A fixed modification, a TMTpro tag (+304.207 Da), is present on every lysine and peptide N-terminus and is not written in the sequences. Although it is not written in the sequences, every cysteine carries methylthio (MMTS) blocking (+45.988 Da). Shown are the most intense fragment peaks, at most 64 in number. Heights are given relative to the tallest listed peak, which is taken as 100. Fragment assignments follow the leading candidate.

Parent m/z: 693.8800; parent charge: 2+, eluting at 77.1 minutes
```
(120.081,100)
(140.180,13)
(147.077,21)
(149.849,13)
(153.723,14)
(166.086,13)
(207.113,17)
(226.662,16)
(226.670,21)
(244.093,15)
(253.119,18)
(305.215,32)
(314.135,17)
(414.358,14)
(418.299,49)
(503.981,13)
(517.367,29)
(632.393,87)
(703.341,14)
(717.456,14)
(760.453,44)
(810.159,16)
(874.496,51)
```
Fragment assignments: 120.081 -> immonium F | 166.086 -> y1+ | 244.093 -> int DQ | 253.119 -> y2+ | 305.215 -> tag ion | 418.299 -> b1+ | 517.367 -> b2+ | 632.393 -> b3+ | 760.453 -> b4+ | 874.496 -> b5+
Rank 1: LVDQNIFSF
Confidence: almost certain, 99%
Other contenders: nothing close
PTMs: only the fixed ones
Elemental formula: C59[13C]7H100N12[15N]2O18
Precursor error: -4.4 ppm
Explained intensity: 68%
From protein: Cathepsin D (CTSD, P07339)
Protein's organism: Homo sapiens
Measured neutral mass: 1385.745 Da

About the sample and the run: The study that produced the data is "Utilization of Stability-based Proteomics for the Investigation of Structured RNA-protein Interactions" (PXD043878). The biological material was derived from Homo sapiens. Conditions of this sample: strain: LNCaP; material: nuclear lysate. Proteolytic enzyme: trypsin. The instrument was Orbitrap Exploris 480, and the fragmentation method was HCD.